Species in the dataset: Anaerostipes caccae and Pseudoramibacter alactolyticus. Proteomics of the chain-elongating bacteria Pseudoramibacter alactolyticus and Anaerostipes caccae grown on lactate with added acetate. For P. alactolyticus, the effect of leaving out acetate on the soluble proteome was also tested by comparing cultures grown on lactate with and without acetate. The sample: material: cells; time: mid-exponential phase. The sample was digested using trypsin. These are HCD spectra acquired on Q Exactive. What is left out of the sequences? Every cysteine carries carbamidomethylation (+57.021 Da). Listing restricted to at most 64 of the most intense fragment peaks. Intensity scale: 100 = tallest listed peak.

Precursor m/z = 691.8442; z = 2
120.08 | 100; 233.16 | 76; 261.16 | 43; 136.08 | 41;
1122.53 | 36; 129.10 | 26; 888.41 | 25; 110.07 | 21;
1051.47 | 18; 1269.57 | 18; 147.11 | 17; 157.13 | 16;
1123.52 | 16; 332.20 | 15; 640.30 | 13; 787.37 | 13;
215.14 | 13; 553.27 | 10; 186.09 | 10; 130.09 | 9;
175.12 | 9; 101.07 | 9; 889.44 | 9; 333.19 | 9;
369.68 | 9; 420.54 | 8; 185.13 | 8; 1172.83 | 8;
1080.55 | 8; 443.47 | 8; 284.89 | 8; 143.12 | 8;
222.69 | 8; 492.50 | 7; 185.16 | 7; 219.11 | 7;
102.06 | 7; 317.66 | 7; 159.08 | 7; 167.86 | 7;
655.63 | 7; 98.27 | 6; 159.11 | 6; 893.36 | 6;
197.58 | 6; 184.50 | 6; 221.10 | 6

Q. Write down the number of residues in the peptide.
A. The peptide is 11 residues long.

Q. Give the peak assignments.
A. {"120.08": "imm F", "129.10": "y1-H2O", "130.09": "y1-NH3", "136.08": "imm Y", "147.11": "y1", "233.16": "a2", "261.16": "b2", "332.20": "b3", "333.19": "y2", "553.27": "y4", "640.30": "y5", "787.37": "y6", "888.41": "y7", "1051.47": "y8", "1122.53": "y9", "1269.57": "y10"}

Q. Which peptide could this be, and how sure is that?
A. IFAYTFSGYWK, almost certain, 99%

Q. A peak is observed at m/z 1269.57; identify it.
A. The ion at m/z 1269.57 is y10, corresponding to the last 10 residues (FAYTFSGYWK), charge 1+.

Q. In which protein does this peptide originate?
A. Glucose-1-phosphate adenylyltransferase (glgC, E6MEA4, Pseudoramibacter alactolyticus), residues 233 to 243.